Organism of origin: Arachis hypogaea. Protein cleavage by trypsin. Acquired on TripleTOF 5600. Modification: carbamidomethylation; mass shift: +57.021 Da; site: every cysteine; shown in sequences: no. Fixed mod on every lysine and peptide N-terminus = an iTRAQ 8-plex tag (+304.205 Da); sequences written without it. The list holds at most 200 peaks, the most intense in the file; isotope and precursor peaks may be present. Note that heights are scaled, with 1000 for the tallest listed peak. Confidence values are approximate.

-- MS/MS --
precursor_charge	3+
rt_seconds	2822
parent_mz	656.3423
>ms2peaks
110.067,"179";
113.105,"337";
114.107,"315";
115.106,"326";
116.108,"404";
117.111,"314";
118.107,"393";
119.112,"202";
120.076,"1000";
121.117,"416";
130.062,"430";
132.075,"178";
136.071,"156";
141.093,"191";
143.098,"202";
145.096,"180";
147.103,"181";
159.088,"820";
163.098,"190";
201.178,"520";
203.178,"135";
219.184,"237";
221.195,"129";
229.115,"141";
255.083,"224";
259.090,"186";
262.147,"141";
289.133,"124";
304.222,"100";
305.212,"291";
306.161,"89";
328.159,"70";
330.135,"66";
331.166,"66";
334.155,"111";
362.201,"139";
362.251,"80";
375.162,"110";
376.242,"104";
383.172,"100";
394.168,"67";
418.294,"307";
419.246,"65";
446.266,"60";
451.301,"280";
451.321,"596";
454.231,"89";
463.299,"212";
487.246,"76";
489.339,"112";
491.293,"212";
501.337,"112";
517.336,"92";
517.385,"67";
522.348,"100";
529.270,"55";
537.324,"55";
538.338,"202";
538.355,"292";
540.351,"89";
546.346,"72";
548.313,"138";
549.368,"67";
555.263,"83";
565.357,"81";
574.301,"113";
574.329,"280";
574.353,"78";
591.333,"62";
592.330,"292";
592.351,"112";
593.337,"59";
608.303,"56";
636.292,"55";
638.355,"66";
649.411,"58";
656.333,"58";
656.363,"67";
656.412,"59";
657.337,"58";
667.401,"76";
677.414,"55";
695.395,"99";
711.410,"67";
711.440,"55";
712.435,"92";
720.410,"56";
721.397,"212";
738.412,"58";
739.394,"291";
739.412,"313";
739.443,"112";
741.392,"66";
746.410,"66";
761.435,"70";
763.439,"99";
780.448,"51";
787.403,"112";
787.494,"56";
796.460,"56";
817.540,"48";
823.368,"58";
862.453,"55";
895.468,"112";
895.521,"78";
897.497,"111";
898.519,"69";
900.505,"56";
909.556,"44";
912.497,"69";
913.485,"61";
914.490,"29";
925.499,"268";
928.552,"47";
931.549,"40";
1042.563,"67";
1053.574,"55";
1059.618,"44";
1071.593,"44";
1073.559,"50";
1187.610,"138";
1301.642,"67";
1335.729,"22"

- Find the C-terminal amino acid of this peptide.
  Residue: lysine (K).

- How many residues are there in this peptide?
  It has 10 residues.

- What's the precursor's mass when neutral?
  Using (m/z − 1.00728) × 3, the mass is 1966.005 Da.

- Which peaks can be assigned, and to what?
  113.105 reporter
114.107 reporter
115.106 reporter
116.108 reporter
117.111 reporter
118.107 reporter
119.112 reporter
121.117 reporter
305.212 whole tag
451.321 y_1
463.299 a_1
491.293 b_1
538.355 y_2
574.329 b_2-18
592.330 b_2
593.337 b_2 iso1
711.410 a_3
721.397 b_3-18
739.412 b_3
763.439 y_4-17
780.448 y_4
895.468 y_5
897.497 a_4
925.499 b_4
1042.563 y_6
1187.610 b_6
1301.642 b_7

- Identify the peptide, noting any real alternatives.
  {"WTFWFDNQSK": 0.99}

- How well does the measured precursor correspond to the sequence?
  By calculation the m/z is 656.3472, which means an error of -7.5 ppm.

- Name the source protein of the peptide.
  Eukaryotic translation initiation factor isoform 4E (eIF(iso)4E, A0A445AGS0), residues 35 to 44.